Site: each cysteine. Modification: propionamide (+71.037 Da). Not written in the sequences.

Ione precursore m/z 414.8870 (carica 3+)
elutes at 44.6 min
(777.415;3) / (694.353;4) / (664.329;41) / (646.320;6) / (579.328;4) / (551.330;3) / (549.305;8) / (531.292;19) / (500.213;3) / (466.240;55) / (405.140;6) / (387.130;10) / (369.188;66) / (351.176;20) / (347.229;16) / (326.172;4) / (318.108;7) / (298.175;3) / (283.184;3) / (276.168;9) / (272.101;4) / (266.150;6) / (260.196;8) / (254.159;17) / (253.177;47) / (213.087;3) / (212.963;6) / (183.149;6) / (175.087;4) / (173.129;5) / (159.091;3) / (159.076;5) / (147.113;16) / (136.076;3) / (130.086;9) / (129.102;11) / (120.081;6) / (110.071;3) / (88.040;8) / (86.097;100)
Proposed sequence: RPDPIDW(+15.99)SLK
Estimated confidence: high
Monoisotopic mass: 1241.6404 Da
Mass error: -1.0 ppm
Intensity explained: 81%
Fragment matches: 86.10: imm. L/I | 88.04: imm. D | 129.10: y1-18 | 130.09: y1-17 | 147.11: y1 | 159.09: imm. W | 213.09: int. PD | 254.16: b2 | 260.20: y2 | 266.15: y4-18^2+ | 318.11: int. DW(+15.99) | 326.17: int. DPI | 347.23: y3 | 351.18: b3-18 | 369.19: b3 | 387.13: int. DW(+15.99)S-18 | 405.14: int. DW(+15.99)S | 466.24: b4 | 531.29: y4-18 | 549.31: y4 | 551.33: a5 | 579.33: b5 | 646.32: y5-18 | 664.33: y5 | 694.35: b6 | 777.42: y6

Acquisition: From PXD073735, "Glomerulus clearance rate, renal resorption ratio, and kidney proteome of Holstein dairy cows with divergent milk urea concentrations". Material from Bos taurus was analysed. Cleaved with trypsin. Instrument | Q Exactive HF.